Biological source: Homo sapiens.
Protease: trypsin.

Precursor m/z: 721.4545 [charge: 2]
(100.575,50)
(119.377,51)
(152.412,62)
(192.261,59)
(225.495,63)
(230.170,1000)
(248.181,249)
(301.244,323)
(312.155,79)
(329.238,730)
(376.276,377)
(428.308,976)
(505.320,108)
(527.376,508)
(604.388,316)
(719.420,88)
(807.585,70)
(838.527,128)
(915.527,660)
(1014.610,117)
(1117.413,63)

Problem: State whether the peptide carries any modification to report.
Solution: Yes, the peptide carries a TMT 6/10/11-plex tag on the N-terminus and a TMT 6/10/11-plex tag on K9.

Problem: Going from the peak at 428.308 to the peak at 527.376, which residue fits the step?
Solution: Gap 99.068: valine (V), residue mass 99.068.

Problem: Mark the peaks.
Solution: 230.17 = whole tag, 301.24 = a1, 312.16 = internal PVD, 329.24 = b1, 376.28 = y1, 428.31 = b2, 505.32 = y2, 527.38 = b3, 604.39 = y3, 719.42 = y4, 838.53 = b6, 915.53 = y6, 1014.61 = y7

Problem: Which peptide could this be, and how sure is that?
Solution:
1. (tmt)-VVVPVDVEK(tmt) (very strong)

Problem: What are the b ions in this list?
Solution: b1, b2, b3 and b6.

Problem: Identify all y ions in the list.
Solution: y1, y2, y3, y4, y6 and y7.

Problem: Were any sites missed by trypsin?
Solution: No, none.

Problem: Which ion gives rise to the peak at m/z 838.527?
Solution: What appears at m/z 838.527 is b6, namely the first 6 residues (VVVPVD), charge 1+.